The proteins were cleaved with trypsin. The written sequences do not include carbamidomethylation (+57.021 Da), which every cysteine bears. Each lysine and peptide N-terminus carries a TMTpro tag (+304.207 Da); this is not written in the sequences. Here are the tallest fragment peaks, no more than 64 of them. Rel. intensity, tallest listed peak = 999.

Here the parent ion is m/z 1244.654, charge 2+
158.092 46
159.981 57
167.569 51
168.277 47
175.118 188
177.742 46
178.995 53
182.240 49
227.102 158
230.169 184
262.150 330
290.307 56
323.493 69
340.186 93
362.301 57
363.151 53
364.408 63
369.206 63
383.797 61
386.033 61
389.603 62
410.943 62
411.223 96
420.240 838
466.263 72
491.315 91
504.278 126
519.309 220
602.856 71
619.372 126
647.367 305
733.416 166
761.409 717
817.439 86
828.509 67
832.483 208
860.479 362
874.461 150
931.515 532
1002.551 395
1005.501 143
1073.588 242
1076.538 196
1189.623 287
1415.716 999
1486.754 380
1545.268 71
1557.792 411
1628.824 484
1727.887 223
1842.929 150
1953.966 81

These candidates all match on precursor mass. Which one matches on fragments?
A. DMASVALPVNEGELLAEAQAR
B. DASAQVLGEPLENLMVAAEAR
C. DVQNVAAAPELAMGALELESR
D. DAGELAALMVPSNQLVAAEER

Answer: C
Matched b and y ion counts: 2 for A, 4 for B, 21 for C and 2 for D.

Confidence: 99%
Fragment annotation:
* 1415.716 = y(13)
* 420.240 = b(1)
* 761.409 = b(4)
* 931.515 = b(6)
* 1628.824 = y(16)
* 1557.792 = y(15)
* 1002.551 = b(7)
* 1486.754 = y(14)
* 860.479 = b(5)
* 262.150 = y(2)
* 647.367 = b(3)
* 1189.623 = y(11)
* 1073.588 = b(8)
* 1727.887 = y(17)
* 519.309 = b(2)
* 832.483 = a(5)
* 1076.538 = y(10)
* 175.118 = y(1)
* 733.416 = a(4)
* 227.102 = internal-PE
* 874.461 = y(8)
* 1005.501 = y(9)
* 619.372 = a(3)
* 504.278 = y(4)
* 411.223 = internal-APEL
* 340.186 = internal-PEL
* 491.315 = a(2)
* 817.439 = y(7)
* 158.092 = y(1)-NH3